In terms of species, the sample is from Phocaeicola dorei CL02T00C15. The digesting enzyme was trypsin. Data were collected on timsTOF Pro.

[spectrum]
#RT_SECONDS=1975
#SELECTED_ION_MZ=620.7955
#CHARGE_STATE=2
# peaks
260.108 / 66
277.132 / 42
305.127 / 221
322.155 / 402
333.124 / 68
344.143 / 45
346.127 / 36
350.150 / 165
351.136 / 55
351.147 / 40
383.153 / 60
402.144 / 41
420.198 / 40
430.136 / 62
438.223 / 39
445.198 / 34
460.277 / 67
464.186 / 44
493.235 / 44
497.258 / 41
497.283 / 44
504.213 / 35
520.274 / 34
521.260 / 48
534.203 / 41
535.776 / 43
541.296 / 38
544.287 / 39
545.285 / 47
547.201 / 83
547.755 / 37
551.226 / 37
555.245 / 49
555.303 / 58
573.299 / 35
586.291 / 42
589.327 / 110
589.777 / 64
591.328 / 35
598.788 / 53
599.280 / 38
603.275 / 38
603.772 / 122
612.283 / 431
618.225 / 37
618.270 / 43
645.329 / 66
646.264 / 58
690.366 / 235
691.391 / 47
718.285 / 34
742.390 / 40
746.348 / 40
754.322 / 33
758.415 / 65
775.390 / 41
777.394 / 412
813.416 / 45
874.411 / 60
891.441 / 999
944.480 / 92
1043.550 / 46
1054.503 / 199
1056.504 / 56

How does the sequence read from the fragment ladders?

The 2+ precursor at m/z 620.7955 corresponds to a neutral mass of 1239.576 Da.

In the y series, reading runs from the C-terminus and begins at water plus a proton (19.018):
y(n) 460.277: +441.259 = a gap that this step does not resolve
y(n) 589.327: +129.050 = E
y(n) 690.366: +101.039 = T
y(n) 777.394: +87.028 = S
y(n) 891.441: +114.047 = N
y(n) 1054.503: +163.062 = Y
What remains between the final y ion and the whole peptide (MH+)? 186.08 = W

b ions, from the N-terminus, starting at a proton (1.007):
b2 350.150: +349.143 = a gap consistent with W + Y
b3 464.186: +114.036 = N
b4 551.226: +87.040 = S

Sequence with mass gaps: WYNSTE[441.259 Da].

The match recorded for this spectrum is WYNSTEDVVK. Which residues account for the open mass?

DVVK weighs 441.259, for the gap of 441.259.
Calculated mass 1239.577 Da; observed 1239.576 Da.

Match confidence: 99%
Assignments: y8 = 891.441, prec-NH3^2+ = 612.283, y7 = 777.394, a2 = 322.155, y6 = 690.366, y9 = 1054.503, b2 = 350.150, y5 = 589.327, y4 = 460.277, y8-NH3 = 874.411, EDV internal = 344.143, b3 = 464.186, b4-NH3 = 534.203, b4 = 551.226